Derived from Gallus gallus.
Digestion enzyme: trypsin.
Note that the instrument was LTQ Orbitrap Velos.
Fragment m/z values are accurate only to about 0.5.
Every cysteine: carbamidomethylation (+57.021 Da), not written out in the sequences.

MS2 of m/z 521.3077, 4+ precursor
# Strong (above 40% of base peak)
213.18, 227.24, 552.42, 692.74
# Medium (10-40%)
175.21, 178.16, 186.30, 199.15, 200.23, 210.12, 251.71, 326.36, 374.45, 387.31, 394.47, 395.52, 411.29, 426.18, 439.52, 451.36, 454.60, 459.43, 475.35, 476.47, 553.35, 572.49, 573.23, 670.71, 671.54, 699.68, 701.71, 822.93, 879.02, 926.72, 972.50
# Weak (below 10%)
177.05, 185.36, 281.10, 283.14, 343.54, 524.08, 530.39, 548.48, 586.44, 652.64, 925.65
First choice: LLVLLFPELFTHENLRK - good, 90%
Elemental formula: C100H160N24O24
Theoretical neutral mass: 2081.2037 Da
Intensity explained: 46%
Cleavages seen: 7 of 16
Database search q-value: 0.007
Protein: BEN domain containing 3 (BEND3, A0A8V0YMW6)
Residues: 624-640
Organism: Gallus gallus
Order not fixed by the main ion series: P7-E8, L9-E13, N14-K17
Fragment matches: b2 at 227.24, b5 at 552.42, y11²⁺ at 692.74, a2 at 199.15, b3 at 326.36, b6 at 699.68, y14²⁺ at 879.02, a6 at 671.54, b4 at 439.52, y13²⁺ at 822.93, b8-H2O²⁺ at 454.60, b5 isotope at 553.35, y4 at 530.39, b8 at 925.65